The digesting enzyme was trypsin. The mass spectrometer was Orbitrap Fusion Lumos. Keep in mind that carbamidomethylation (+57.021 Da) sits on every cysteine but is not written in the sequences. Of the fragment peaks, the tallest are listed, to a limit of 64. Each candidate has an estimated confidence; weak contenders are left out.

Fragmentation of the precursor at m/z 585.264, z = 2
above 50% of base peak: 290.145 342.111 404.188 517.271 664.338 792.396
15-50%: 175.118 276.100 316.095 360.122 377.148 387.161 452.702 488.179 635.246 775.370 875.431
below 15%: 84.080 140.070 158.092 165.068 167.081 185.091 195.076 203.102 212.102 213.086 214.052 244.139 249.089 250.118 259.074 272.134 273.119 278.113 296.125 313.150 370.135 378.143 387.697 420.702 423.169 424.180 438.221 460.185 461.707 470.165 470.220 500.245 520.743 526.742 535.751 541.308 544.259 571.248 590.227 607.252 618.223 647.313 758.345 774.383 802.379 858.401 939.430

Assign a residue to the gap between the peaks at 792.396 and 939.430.
The two peaks differ by 147.034; this matches methionine (M) with oxidation, residue mass 147.035.

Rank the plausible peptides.
ETM(ox)QFLNDR
Chance of being right: 0.99
Other possibilities: n/a

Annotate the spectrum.
y1-NH3	158.092
y1	175.118
a2	203.102
b2-H2O	213.086
internal TM(ox)	249.089
y2-H2O	272.134
y2-NH3	273.119
internal M(ox)Q	276.100
y2	290.145
b3-H2O	360.122
internal TM(ox)Q	377.148
y3-NH3	387.161
y6-H2O++	387.697
y3	404.188
internal M(ox)QF	423.169
y7-CH4SO++	438.221
y7-NH3++	461.707
y7++	470.220
b4-H2O	488.179
y4-NH3	500.245
y4	517.271
y8++	520.743
b5-H2O	635.246
y5-NH3	647.313
y5	664.338
y6-H2O	774.383
y6-NH3	775.370
y6	792.396
y7-CH4SO	875.431
y7	939.430

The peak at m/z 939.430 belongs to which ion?
At m/z 939.430: y7, corresponding to the last 7 residues (MQFLNDR), charge 1+.

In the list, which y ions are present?
y1, y2, y3, y4, y5, y6, y7 and y8.

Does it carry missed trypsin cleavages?
Missed cleavages: none.